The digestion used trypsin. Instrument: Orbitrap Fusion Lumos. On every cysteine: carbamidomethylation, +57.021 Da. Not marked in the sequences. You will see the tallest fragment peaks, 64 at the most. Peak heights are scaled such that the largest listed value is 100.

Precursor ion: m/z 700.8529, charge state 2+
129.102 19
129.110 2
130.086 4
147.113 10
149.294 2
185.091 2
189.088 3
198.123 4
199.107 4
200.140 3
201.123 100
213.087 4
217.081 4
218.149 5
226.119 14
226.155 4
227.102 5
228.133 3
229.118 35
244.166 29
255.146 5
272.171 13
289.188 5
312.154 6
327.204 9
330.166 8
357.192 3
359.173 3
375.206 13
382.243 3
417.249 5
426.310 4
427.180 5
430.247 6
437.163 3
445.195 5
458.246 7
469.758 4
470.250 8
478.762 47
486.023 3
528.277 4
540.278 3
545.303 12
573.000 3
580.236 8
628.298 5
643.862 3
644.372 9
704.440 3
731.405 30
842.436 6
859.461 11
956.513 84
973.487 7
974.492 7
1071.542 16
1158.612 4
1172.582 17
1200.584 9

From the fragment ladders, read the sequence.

The precursor ion (m/z 700.8529, charge 2+) has a neutral mass of 1399.691 Da.

y series (read from the C-terminus; start 19.018, water plus a proton):
y1 147.113: +128.095 = K
y2 218.149: +71.036 = A
y3 289.188: +71.039 = A
y4 417.249: +128.061 = Q
y5 545.303: +128.054 = Q
y6 644.372: +99.069 = V
y7 731.405: +87.033 = S
y8 859.461: +128.056 = Q
y9 956.513: +97.052 = P
y10 1071.542: +115.029 = D
y11 1172.582: +101.040 = T
What is left from the last y ion to MH+: 228.12 = maybe D + L/I, or E + V; order not shown

Series: b; read from: N-terminus; start: a proton (1.007):
b2 229.118: +228.111 = maybe D + L/I, or E + V, or M + P; order not shown
b3 330.166: +101.048 = T
b4 445.195: +115.029 = D

Sequence with mass gaps: {228.111}TDPQSVQQAAK.

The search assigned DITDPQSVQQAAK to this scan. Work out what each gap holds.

228.111 Da is DI, whose residues add up to 228.111.
The peptide's calculated mass is 1399.694 Da.

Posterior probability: 99%
Assigned peaks: 147.113 y(1) +K, 218.149 y(2) +A, 289.188 y(3) +A, 417.249 y(4) +Q, 545.303 y(5) +Q, 644.372 y(6) +V, 731.405 y(7) +S, 859.461 y(8) +Q, 956.513 y(9) +P, 478.762 y(9) 2+, 1071.542 y(10) +D, 1172.582 y(11) +T, 229.118 b(2) +DI, 330.166 b(3) +T, 445.195 b(4) +D, 129.102 y(1)-H2O, 130.086 y(1)-NH3, 200.140 y(2)-H2O, 528.277 y(5)-NH3, 842.436 y(8)-NH3, 469.758 y(9)-H2O 2+, 470.250 y(9)-NH3 2+, 312.154 b(3)-H2O, 427.180 b(4)-H2O, 201.123 a(2), 185.091 int. DP-CO, 189.088 int. TD-CO, 198.123 int. PQ-CO, 213.087 int. DP, 217.081 int. TD, 226.119 int. PQ, 228.133 int. VQ, 540.278 int. PQSVQ